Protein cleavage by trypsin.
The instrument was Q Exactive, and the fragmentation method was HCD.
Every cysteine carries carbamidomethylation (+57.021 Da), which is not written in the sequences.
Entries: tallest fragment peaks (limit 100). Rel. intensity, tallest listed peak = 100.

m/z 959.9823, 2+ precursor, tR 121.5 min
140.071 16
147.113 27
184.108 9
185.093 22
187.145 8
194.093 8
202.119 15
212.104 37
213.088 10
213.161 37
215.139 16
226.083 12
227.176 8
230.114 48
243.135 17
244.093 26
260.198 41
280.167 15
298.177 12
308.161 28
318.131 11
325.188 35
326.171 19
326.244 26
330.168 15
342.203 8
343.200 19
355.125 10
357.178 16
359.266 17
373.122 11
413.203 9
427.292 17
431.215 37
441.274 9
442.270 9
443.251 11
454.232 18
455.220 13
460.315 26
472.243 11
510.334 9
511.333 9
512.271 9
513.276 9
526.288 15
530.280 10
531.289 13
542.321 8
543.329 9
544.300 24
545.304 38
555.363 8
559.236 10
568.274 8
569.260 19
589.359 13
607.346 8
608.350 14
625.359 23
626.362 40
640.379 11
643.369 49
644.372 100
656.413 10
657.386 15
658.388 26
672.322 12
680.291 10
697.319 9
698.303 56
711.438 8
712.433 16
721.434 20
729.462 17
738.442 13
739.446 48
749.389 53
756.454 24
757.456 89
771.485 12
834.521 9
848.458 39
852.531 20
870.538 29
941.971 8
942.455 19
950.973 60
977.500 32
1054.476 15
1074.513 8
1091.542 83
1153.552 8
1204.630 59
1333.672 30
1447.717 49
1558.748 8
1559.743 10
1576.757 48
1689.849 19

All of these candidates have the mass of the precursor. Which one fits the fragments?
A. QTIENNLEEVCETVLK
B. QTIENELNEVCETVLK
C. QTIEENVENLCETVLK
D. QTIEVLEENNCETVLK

QTIENELNEVCETVLK, option B. b and y ions matched in the spectrum: 16 for A, 18 for B, 13 for C and 12 for D.

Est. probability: 99%
Peak assignments:
* 147.113 = y1
* 187.145 = int(TI-CO)
* 202.119 = a2
* 212.104 = b2-H2O
* 213.088 = b2-NH3
* 213.161 = int(VL)
* 215.139 = int(TI)
* 226.083 = int(EN-H2O)
* 230.114 = b2
* 243.135 = int(IE)
* 244.093 = int(EN)
* 260.198 = y2
* 325.188 = b3-H2O
* 326.171 = b3-NH3
* 330.168 = int(ETV)
* 343.200 = b3
* 357.178 = int(IEN)
* 359.266 = y3
* 443.251 = int(ETVL)
* 454.232 = b4-H2O
* 455.220 = b4-NH3
* 460.315 = y4
* 472.243 = b4
* 568.274 = b5-H2O
* 569.260 = b5-NH3
* 589.359 = y5
* 697.319 = b6-H2O
* 698.303 = b6-NH3
* 749.389 = y6
* 848.458 = y7
* 942.455 = b8
* 950.973 = prec-H2O^2
* 977.500 = y8
* 1054.476 = b9-NH3
* 1074.513 = y9-NH3
* 1091.542 = y9
* 1153.552 = b10-NH3
* 1204.630 = y10
* 1333.672 = y11
* 1447.717 = y12
* 1558.748 = y13-H2O
* 1559.743 = y13-NH3
* 1576.757 = y13
* 1689.849 = y14